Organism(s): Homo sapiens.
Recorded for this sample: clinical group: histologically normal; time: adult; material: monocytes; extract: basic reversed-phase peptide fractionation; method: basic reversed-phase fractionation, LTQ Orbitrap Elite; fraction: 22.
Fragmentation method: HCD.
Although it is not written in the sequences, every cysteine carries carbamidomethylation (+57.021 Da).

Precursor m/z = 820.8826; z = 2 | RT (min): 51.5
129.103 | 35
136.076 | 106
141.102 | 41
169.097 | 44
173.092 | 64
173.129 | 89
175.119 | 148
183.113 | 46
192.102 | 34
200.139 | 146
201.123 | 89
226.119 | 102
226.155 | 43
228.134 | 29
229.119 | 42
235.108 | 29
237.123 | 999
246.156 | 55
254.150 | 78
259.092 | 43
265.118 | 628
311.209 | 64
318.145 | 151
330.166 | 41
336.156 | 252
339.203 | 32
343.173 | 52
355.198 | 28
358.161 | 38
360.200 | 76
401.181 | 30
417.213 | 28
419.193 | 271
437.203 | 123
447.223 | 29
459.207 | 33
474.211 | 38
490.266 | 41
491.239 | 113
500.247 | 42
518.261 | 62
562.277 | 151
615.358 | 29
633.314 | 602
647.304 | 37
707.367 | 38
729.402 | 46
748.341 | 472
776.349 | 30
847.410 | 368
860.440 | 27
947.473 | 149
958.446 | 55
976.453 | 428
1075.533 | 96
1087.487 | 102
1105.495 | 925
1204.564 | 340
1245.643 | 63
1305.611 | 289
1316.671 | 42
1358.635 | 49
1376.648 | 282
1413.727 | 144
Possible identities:
* TYATVEEVDAAMNAR, probability 99%
Monoisotopic mass: 1639.7512 Da
Mass error: -0.3 ppm
Bond coverage: 13 of 14
Measured neutral mass: 1639.751 Da
Peak labels: 136.08: immonium Y, 173.09: AT internal, 173.13: TV-CO internal, 175.12: y(1), 183.11: TV-H2O internal, 201.12: TV internal, 229.12: VE internal, 235.11: YA internal, 237.12: a(2), 246.16: y(2), 259.09: EE internal, 265.12: b(2), 318.15: b(3)-H2O, 330.17: TVE internal, 336.16: b(3), 343.17: y(3)-NH3, 358.16: VEE internal, 360.20: y(3), 419.19: b(4)-H2O, 437.20: b(4), 459.21: TVEE internal, 474.21: y(4)-NH3, 491.24: y(4), 518.26: b(5)-H2O, 562.28: y(5), 633.31: y(6), 647.30: b(6)-H2O, 748.34: y(7), 776.35: b(7)-H2O, 847.41: y(8), 958.45: y(9)-H2O, 976.45: y(9), 1087.49: y(10)-H2O, 1105.50: y(10), 1204.56: y(11), 1305.61: y(12), 1358.64: y(13)-H2O, 1376.65: y(13)